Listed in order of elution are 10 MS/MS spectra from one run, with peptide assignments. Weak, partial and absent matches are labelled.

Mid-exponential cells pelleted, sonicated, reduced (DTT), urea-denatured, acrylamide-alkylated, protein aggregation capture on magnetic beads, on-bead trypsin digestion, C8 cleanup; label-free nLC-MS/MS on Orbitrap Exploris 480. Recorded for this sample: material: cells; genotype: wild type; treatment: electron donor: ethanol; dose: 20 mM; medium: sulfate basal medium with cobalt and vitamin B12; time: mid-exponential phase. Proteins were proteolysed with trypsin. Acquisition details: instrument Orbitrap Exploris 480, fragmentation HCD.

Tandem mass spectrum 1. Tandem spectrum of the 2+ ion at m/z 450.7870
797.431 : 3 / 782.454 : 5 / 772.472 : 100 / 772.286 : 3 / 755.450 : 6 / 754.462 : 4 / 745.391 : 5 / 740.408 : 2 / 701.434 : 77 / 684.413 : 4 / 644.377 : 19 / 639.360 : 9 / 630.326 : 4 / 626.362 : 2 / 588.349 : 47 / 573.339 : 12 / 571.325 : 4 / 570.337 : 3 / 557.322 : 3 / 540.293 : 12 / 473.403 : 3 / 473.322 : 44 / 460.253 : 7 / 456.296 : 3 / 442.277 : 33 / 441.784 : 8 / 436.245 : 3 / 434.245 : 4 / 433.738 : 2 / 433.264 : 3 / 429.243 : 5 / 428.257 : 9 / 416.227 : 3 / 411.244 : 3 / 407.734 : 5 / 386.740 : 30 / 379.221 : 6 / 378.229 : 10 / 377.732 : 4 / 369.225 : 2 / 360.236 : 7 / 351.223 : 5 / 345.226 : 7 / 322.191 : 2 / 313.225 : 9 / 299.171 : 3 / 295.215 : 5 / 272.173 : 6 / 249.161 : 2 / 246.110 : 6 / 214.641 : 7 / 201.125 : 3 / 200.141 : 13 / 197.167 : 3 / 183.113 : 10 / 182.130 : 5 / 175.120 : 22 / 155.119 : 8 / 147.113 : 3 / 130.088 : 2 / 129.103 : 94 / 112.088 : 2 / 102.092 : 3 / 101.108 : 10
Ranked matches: not identified
Measured neutral mass: 899.559 Da

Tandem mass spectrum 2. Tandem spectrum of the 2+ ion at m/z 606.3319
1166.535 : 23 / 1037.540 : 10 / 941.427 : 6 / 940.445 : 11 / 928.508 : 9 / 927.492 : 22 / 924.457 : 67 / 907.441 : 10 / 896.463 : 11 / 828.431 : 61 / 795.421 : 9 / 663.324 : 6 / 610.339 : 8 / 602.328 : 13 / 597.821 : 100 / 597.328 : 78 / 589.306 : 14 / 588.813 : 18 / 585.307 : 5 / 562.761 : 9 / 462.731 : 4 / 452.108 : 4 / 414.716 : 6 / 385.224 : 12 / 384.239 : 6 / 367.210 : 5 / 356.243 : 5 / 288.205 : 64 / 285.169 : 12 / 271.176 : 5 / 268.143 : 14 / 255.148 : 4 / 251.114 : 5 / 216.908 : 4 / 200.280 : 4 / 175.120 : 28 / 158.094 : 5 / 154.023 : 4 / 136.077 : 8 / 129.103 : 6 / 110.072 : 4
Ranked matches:
1. QRVPENAEIR | high, 99%
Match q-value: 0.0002 | Source protein: Peptidase M48 (C3Y92_07035, A0A4P6HPC3) | Measured neutral mass: 1210.649 Da | Order taken from the database: Q1-R2, P4-E5, N6-A7
Matched peaks:
158.094 y1-NH3
175.120 y1
268.143 b2-NH3
271.176 y2-NH3
285.169 b2
288.205 y2
356.243 a3
367.210 b3-NH3
384.239 b3
414.716 y7^2
462.731 b8^2
585.307 y5-NH3
597.328 precursor-H2O^2
597.821 precursor-NH3^2
602.328 y5
610.339 b5
795.421 b7
828.431 y7
896.463 a8
907.441 b8-NH3
924.457 b8
927.492 y8
1037.540 b9

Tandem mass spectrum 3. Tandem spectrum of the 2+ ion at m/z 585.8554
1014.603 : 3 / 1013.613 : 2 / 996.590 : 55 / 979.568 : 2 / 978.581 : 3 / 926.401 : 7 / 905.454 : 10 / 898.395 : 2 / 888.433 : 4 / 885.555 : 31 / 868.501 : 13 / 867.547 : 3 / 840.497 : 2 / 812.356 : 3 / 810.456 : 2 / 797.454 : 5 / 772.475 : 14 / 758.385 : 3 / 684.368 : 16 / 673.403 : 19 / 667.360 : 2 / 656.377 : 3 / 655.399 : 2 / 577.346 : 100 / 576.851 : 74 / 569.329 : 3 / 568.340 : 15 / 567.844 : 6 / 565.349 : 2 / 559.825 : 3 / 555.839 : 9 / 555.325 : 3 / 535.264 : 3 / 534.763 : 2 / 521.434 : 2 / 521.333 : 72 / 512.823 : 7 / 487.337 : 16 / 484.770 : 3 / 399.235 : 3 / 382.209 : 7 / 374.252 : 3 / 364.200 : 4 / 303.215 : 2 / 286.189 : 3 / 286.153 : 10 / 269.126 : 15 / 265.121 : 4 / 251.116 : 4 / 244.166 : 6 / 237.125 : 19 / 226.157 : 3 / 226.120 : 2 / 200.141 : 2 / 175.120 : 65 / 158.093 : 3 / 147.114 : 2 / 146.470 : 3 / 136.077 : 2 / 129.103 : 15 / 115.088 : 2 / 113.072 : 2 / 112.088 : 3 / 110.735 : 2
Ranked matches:
1. ERLVGEIAKR | high, 99%
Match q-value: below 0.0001 | Source protein: Chaperone protein DnaK (dnaK, A0A4P6HJ80) | Measured neutral mass: 1169.696 Da | Order taken from the database: none
Matched peaks:
112.088 imm R-NH3
158.093 y1-NH3
175.120 y1
200.141 AK internal
269.126 b2-NH3
286.153 b2
286.189 y2-NH3
303.215 y2
374.252 y3
382.209 b3-NH3
399.235 b3
487.337 y4
512.823 y9-NH3^2
521.333 y9^2
555.325 b5
576.851 precursor-H2O^2
577.346 precursor-NH3^2
656.377 y6-NH3
673.403 y6
684.368 b6
772.475 y7
797.454 b7
867.547 y8-H2O
885.555 y8
978.581 b9-H2O
979.568 b9-NH3
996.590 b9
Further peaks fit a co-eluting peptide: TYFERDNPK [z=2] - y1 147.114, y2 244.166, b2 265.121, y6 758.385, b6 812.356, y7 905.454, b7 926.401

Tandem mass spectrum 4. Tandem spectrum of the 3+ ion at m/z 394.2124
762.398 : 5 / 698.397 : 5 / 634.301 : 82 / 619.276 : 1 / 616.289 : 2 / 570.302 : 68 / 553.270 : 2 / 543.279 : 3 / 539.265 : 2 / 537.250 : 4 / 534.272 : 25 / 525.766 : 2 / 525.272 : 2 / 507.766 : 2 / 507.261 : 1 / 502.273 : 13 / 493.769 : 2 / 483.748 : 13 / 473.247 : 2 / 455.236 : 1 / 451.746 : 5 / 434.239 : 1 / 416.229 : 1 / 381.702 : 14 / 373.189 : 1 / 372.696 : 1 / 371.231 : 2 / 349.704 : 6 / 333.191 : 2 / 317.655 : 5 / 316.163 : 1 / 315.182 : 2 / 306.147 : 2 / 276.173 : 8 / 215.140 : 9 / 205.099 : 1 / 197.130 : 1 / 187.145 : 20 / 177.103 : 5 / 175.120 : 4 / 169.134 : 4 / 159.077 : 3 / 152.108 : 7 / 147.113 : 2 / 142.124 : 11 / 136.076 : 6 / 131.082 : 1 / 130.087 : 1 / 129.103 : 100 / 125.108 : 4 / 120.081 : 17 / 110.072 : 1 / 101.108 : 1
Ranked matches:
1. LTGFKPGM[Oxidation]SAR | high, 99%
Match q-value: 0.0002 | Source protein: Iron-sulfur cluster carrier protein (C3Y92_04265, A0A4P6HIV9) | Measured neutral mass: 1179.615 Da | Order taken from the database: G7-M8, S9-A10
Matched peaks:
101.108 imm K
120.081 imm F
131.082 TG-CO internal
159.077 TG internal
175.120 y1
177.103 GF-CO internal
187.145 a2
197.130 b2-H2O
205.099 GF internal
215.140 b2
276.173 FK internal
306.147 TGF internal
315.182 y3-H2O
316.163 y3-NH3
317.655 y6^2
333.191 y3
349.704 y7-CH4SO^2
372.696 y7-H2O^2
373.189 y7-NH3^2
381.702 y7^2
416.229 y4-CH4SO
434.239 TGFK internal
451.746 y9-CH4SO^2
455.236 y8^2
473.247 y5-CH4SO
483.748 y9^2
502.273 y10-CH4SO^2
525.272 y10-H2O^2
525.766 y10-NH3^2
534.272 y10^2
537.250 y5
570.302 y6-CH4SO
616.289 y6-H2O
634.301 y6
698.397 y7-CH4SO
762.398 y7

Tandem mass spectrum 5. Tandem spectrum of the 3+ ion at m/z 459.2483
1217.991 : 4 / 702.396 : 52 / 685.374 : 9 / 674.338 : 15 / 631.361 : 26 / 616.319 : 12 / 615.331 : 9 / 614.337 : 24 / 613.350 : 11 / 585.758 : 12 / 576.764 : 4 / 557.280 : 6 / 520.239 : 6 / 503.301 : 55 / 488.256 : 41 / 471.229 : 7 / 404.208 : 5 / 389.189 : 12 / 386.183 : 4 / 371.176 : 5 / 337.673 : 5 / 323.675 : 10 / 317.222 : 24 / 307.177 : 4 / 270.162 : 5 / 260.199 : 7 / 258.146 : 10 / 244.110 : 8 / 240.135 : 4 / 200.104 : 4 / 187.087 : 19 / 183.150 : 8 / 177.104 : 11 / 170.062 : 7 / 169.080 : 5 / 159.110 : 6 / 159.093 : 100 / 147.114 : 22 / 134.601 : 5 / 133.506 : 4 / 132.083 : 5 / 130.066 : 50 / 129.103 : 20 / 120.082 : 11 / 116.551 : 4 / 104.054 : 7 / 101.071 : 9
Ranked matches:
1. KEMVWAQWGLK | high, 99%
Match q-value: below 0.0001 | Source protein: Heterodisulfide reductase subunit E (C3Y92_17690, A0A4P6HNY6) | Measured neutral mass: 1374.723 Da | Order taken from the database: K1-E2
Matched peaks:
101.071 imm Q
104.054 imm M
129.103 y1-H2O
147.114 y1
159.093 imm W
200.104 AQ internal
240.135 b2-H2O
244.110 WG internal
258.146 b2
260.199 y2
317.222 y3
337.673 b5^2
371.176 b3-H2O
386.183 WAQ internal
389.189 b3
471.229 b4-NH3
488.256 b4
503.301 y4
614.337 y5-NH3
631.361 y5
674.338 b5
685.374 y6-NH3
702.396 y6

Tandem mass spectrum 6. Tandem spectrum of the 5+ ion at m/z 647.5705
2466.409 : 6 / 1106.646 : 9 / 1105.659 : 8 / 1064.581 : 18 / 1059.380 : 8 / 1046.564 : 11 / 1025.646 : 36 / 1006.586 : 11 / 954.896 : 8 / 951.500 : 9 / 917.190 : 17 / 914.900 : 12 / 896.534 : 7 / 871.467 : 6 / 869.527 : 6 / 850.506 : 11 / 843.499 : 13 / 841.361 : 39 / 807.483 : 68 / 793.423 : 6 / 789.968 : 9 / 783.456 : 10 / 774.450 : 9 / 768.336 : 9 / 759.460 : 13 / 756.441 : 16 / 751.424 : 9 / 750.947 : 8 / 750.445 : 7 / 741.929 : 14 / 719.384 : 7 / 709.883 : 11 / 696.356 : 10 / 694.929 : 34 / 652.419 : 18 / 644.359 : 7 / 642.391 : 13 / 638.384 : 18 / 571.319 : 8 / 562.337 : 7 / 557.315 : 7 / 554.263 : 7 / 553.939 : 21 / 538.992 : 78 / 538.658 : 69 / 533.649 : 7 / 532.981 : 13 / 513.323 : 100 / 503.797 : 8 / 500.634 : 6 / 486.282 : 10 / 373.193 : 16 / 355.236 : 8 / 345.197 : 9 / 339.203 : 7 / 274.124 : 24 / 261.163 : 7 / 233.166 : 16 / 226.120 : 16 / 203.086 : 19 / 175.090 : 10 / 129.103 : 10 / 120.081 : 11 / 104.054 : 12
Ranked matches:
1. MAAVLAEPRPELSALAPQLAVVHINPEKIR | fairly high, 90%
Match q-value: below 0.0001 | Source protein: Polyribonucleotide nucleotidyltransferase (pnp, A0A4V0YQN0) | Measured neutral mass: 3232.816 Da | Order taken from the database: M1-A2, E7-L15, P17-Q18, A20-V21, N25-R30
Matched peaks:
104.054 imm M
175.090 a2
203.086 b2
274.124 b3
339.203 PQL internal
345.197 a4
355.236 AAVL internal
373.193 b4
486.282 b5
503.797 y8^2
538.658 y14^3
538.992 y14^3 13C
557.315 b6
562.337 y15^3
638.384 y11^2
694.929 y12^2
709.883 b14-H2O^2
750.445 y13-NH3^2
750.947 y13-NH3^2 13C
756.441 y6
807.483 y14^2
869.527 y7
1006.586 y8
1105.659 y9

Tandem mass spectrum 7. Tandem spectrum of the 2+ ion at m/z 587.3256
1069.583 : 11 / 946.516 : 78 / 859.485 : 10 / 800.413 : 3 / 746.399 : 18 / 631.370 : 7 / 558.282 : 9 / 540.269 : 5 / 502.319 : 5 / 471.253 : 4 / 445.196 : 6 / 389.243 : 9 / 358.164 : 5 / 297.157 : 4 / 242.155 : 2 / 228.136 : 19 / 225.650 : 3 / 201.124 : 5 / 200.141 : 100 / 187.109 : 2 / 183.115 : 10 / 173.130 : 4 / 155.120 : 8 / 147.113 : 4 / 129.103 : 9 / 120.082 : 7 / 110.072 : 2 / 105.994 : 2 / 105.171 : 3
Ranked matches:
1. NISLDELLEK | high, 99%
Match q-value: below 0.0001 | Source protein: Uncharacterized protein (C3Y92_05480, A0A4V0YQL5) | Measured neutral mass: 1172.637 Da | Order taken from the database: N1-I2, E6-L7, L8-E9
Matched peaks:
129.103 y1-H2O
147.113 y1
173.130 IS-CO internal
183.115 IS-H2O internal
200.141 a2
201.124 IS internal
228.136 b2
297.157 b3-H2O
358.164 LDE internal
389.243 y3
445.196 SLDE internal
631.370 y5
746.399 y6
859.485 y7
946.516 y8

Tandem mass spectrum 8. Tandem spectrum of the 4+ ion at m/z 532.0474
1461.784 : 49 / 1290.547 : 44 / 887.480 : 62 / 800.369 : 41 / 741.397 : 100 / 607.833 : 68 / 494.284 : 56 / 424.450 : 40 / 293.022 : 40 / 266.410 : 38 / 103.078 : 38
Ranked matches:
1. IPMLTQGAVDIVAATMTHKK | low, 60%
Measured neutral mass: 2124.160 Da
Matched peaks:
607.833 y11^2
741.397 b7
887.480 y8

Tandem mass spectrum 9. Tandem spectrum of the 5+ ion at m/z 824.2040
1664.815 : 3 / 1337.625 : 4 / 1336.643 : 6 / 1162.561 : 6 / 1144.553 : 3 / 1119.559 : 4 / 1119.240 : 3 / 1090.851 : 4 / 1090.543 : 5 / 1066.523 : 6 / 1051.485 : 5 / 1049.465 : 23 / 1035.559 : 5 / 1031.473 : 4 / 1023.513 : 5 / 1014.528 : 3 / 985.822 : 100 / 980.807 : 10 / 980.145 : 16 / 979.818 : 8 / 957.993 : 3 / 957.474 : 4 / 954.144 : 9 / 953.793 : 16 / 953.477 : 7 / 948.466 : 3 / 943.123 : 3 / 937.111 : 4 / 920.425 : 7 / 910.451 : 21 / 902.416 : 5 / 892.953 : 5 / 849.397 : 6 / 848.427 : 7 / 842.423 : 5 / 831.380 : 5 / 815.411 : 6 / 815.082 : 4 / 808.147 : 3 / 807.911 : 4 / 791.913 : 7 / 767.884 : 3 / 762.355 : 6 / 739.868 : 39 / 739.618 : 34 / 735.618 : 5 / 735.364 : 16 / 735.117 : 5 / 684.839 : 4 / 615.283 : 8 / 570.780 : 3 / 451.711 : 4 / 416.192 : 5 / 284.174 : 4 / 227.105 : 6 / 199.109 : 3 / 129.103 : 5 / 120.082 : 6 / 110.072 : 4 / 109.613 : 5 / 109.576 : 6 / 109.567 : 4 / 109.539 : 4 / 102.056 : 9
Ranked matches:
1. SPLDMAFSAELPEWTGRSDIETTLTIDREAEGWQHK | fairly high, 90%
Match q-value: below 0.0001 | Source protein: Hydrogenase (C3Y92_00585, A0A4P6HHI9) | Measured neutral mass: 4115.984 Da | Order taken from the database: S1-A6, T15-I20, I26-D27, R28-Q34, H35-K36
Matched peaks:
102.056 imm E
110.072 imm H
120.082 imm F
129.103 y1-H2O
199.109 PE-CO internal
227.105 PE internal
284.174 y2
416.192 GRSD internal
570.780 y9^2
615.283 b6
684.839 y11^2
735.364 y12^2
762.355 b7
791.913 y13^2
831.380 b8-H2O
842.423 y14^2
848.427 y22^3
849.397 b8
892.953 y15^2
902.416 b9-H2O
910.451 y23^3
920.425 b9
948.466 y16-H2O^2
953.477 y24^3
957.474 y16^2
985.822 y25^3
1023.513 y26^3
1031.473 b10-H2O
1049.465 b10
1066.523 y27^3
1144.553 b11-H2O
1162.561 b11

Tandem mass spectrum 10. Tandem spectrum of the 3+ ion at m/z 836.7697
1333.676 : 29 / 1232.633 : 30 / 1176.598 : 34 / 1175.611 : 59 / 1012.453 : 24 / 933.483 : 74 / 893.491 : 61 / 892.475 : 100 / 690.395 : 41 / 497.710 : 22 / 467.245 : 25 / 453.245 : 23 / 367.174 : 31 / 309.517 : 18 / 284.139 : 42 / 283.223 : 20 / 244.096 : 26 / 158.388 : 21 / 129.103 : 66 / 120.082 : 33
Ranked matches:
1. HQTPLLDQLETGPWPSFVSDIK | fairly high, 90%
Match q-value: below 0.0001 | Source protein: Dissimilatory-type sulfite reductase subunit alpha (dsrA, A0A4P6I528) | Measured neutral mass: 2507.287 Da | Order taken from the database: H1-T3, P4-L6, D7-Q8, L9-E10, P13-W14, P15-K22
Matched peaks:
120.082 imm F
129.103 y1-H2O
284.139 PW internal
367.174 b3
467.245 b8^2
690.395 b6
892.475 y8
933.483 b8
1175.611 b10
1232.633 y11
1333.676 b12